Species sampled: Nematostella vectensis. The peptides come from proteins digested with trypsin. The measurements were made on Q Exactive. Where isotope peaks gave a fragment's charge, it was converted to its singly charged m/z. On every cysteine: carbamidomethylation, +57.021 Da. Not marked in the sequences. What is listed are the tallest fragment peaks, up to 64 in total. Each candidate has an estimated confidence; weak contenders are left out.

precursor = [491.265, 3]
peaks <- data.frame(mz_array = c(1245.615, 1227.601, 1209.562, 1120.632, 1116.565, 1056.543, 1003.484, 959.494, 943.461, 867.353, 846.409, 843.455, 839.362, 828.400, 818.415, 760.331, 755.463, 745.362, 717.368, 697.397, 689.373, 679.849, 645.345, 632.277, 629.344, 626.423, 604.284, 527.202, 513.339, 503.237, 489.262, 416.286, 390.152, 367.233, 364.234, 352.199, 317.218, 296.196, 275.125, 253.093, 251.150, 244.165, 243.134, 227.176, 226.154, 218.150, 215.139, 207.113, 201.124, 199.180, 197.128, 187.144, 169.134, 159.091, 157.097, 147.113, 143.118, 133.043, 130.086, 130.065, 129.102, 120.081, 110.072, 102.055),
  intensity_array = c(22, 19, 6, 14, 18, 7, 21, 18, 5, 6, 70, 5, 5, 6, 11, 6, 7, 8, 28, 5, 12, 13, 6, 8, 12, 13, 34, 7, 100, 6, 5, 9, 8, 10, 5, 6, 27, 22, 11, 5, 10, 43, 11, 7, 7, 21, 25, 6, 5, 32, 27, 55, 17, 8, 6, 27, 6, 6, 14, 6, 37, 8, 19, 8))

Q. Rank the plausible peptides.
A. LLEICDKEQVPK
Assignment confidence: firm
Alternatives: none

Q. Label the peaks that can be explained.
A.
244.165  y2
129.102  y1-H2O
199.180  a2
147.113  y1
1245.615  y10
1003.484  y8
1227.601  y10-H2O
1116.565  y9
130.086  y1-NH3
679.849  y11^2
102.055  imm E
226.154  y2-H2O
227.176  b2
133.043  imm C(cam)
843.455  y7

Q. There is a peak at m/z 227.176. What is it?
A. The ion b2 accounts for m/z 227.176: the first 2 residues (LL), charge 1+.

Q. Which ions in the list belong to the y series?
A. y1, y2, y7, y8, y9, y10 and y11.